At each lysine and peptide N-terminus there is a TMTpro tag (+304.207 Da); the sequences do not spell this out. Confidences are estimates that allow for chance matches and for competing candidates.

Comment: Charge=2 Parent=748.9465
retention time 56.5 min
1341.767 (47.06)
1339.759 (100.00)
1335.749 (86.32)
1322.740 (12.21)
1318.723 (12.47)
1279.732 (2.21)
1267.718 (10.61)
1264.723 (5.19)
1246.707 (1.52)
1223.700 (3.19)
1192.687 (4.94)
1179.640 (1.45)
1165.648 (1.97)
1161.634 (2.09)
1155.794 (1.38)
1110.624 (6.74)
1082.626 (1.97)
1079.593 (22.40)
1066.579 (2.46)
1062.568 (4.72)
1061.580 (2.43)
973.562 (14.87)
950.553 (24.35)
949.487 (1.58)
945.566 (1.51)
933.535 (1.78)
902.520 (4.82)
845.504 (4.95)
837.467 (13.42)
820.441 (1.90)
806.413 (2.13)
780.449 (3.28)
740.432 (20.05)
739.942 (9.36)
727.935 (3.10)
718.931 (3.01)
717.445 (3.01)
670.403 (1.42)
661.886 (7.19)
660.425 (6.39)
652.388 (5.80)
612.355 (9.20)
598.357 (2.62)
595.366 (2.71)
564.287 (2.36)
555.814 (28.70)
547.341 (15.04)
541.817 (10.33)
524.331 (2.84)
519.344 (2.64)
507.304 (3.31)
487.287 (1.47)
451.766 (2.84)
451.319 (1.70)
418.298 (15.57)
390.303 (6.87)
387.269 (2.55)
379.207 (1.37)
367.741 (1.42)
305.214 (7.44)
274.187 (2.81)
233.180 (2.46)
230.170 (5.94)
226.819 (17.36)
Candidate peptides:
1. LELGQGAHIVR, 99%
PTMs: only the fixed ones | Molecular formula: C60[13C]7H114N18[15N]2O18 | Precursor error: -0.7 ppm | Bonds covered: 10 of 10 | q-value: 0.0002 | Protein: Peptidyl-prolyl cis-trans isomerase (B9G79_16630, A0A1Z3NCB3) | Protein's organism: Bdellovibrio bacteriovorus | Stretches of unproven order: none
Annotated peaks:
* 274.187 = y2
* 305.214 = tag ion
* 379.207 = int. GAHI
* 387.269 = y3
* 390.303 = a1
* 418.298 = b1
* 507.304 = y4-NH3
* 519.344 = a2
* 524.331 = y4
* 547.341 = b2
* 555.814 = b8(2+)
* 595.366 = y5
* 612.355 = b9(2+)
* 652.388 = y6
* 660.425 = b3
* 661.886 = b10(2+)
* 717.445 = b4
* 739.942 = precursor-H2O(2+)
* 740.432 = precursor-NH3(2+)
* 780.449 = y7
* 820.441 = y8-NH3
* 837.467 = y8
* 845.504 = b5
* 902.520 = b6
* 933.535 = y9-NH3
* 945.566 = a7
* 950.553 = y9
* 973.562 = b7
* 1061.580 = y10-H2O
* 1062.568 = y10-NH3
* 1079.593 = y10
* 1082.626 = a8
* 1110.624 = b8
* 1223.700 = b9

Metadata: Sample source (organism): Bdellovibrio bacteriovorus HD100. Recorded for this sample: strain: HD100 and K-12 MG1655; material: cell pellet; genotype: wild type; medium: Ca/HEPES buffer. Proteolysis: trypsin. Data acquired on Orbitrap Fusion Lumos.